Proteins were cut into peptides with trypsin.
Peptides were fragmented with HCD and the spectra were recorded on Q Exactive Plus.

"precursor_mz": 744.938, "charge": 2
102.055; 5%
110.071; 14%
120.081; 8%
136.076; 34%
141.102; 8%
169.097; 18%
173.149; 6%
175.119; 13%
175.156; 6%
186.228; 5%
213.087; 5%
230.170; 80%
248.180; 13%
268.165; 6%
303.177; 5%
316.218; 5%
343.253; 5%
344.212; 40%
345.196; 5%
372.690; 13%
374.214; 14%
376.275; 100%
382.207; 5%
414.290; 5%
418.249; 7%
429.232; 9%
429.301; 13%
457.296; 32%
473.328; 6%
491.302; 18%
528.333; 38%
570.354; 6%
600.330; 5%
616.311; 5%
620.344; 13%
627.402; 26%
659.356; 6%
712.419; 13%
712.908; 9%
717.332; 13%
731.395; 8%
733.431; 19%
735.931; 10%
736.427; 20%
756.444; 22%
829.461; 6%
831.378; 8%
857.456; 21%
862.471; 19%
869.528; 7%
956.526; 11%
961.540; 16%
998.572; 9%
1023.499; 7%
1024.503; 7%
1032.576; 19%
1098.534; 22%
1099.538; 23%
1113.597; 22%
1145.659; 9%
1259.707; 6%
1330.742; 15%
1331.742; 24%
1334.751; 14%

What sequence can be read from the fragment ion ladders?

Precursor (2+) at m/z 744.938: neutral mass 1487.861 Da.

y-ion series, C-terminus onward, starting at 19.018 (water plus a proton):
y1 376.275: +357.257 = K(+229.16)
y2 491.302: +115.027 = D
y3 620.344: +129.042 = E
y4 733.431: +113.087 = L/I
y5 862.471: +129.040 = E
y6 961.540: +99.069 = V
y7 1032.576: +71.036 = A
y8 1145.659: +113.083 = L/I
The gap from the last y ion to the whole peptide (MH+) is 343.21, which corresponds to N with the terminal +229.16

The b ions, taken from the N-terminus, build up from a proton (1.007):
b1 344.212: +343.205 = N with the terminal +229.16
b2 457.296: +113.084 = L/I
b3 528.333: +71.037 = A
b4 627.402: +99.069 = V
b5 756.444: +129.042 = E
b6 869.528: +113.084 = L/I
b7 998.572: +129.044 = E
b8 1113.597: +115.025 = D
Last b ion to whole peptide (MH+, less water): 357.26 = K(+229.16)

The peptide matched here is (tmt)-NLAVELEDK(tmt); its mass is calculated as 1487.860 Da. These steps cannot tell L from I.

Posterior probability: 99%
Fragment assignments:
m/z 102.055: Imm-E
m/z 230.170: cleaved tag
m/z 316.218: a1
m/z 344.212: b1
m/z 376.275: y1
m/z 429.301: a2
m/z 457.296: b2
m/z 491.302: y2
m/z 528.333: b3
m/z 620.344: y3
m/z 627.402: b4
m/z 733.431: y4
m/z 735.931: prec-H2O++
m/z 736.427: prec-NH3++
m/z 756.444: b5
m/z 862.471: y5
m/z 869.528: b6
m/z 961.540: y6
m/z 998.572: b7
m/z 1032.576: y7
m/z 1113.597: b8
m/z 1145.659: y8